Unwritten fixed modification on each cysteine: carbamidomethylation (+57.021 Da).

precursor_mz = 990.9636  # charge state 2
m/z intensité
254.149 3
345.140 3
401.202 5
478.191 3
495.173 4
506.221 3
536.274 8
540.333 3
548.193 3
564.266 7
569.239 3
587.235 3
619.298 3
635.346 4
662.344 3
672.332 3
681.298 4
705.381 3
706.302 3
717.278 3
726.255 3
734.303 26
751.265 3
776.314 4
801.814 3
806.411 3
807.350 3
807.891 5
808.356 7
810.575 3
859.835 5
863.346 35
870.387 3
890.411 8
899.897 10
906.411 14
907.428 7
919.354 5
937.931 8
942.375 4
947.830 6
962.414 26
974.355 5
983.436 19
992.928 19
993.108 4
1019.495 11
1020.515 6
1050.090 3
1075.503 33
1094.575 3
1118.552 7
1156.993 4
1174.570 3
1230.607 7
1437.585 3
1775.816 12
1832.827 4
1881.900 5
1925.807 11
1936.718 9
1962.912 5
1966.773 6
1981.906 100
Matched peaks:
734.303 → y6
863.346 → y7
962.414 → y8
1075.503 → y9
1174.570 → y10
401.202 → b4
564.266 → b5
807.350 → b7
906.411 → b8
1019.495 → b9
1118.552 → b10
717.278 → y6-NH3
254.149 → b3-H2O
1230.607 → b11-NH3
495.173 → internal SEYD
506.221 → internal YDQV
Top candidate: ALSEYDQVLVESDNENR, 90%
Formula: C82H129N23O34
Calculated mass: 1979.9072 Da
Mass error: +2.7 ppm
Observed mass: 1979.913 Da
Stretches of unproven order: A1-E4, D6-Q7, S12-R17

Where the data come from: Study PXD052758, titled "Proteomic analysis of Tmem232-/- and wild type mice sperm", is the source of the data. The biological source of the sample is Mus musculus. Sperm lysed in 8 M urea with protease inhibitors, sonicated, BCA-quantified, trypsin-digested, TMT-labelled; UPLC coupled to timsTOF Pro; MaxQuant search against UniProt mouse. Recorded for this sample: material: sperm from caudal epididymis; time: 8 weeks old; multiplexed genotypes: Tmem232 knockout and wild type. The proteins had been digested by trypsin. Tandem mass spectra were obtained on timsTOF Pro. Processing: isotope clusters collapsed and converted to charge 1; other peaks left as measured.